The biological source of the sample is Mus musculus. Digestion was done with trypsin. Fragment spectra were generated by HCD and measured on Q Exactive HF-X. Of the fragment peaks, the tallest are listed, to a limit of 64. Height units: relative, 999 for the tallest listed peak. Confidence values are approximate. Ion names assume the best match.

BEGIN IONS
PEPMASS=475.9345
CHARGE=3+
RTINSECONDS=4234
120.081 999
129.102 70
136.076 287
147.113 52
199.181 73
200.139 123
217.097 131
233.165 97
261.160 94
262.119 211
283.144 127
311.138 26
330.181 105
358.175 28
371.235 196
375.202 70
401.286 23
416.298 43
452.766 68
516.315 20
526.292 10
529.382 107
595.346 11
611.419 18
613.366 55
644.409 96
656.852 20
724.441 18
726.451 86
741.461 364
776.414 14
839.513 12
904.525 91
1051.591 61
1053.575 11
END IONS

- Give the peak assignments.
  imm(F) 120.081, y1-H2O 129.102, imm(Y) 136.076, y1 147.113, y3-NH3^2 200.139, internal IF-CO 233.165, internal IF 261.160, b2 262.119, internal FY-CO 283.144, internal FY 311.138, b3-NH3 358.175, y6^2 371.235, b3 375.202, y3 416.298, y7^2 452.766, y4 529.382, y5 644.409, y6-NH3 724.441, y6 741.461, y7 904.525, y8 1051.591

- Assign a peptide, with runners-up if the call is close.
  * FNIFYPDLIRK (very strong, 99%)

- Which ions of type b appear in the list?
  b2 and b3.

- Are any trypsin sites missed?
  missed=1; after R10.

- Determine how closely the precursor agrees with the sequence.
  Calculation gives m/z 475.9345, hence an error of 0.0 ppm.

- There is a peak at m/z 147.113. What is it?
  You are looking at y1 at m/z 147.113, which corresponds to the last residue (K), charge 1+.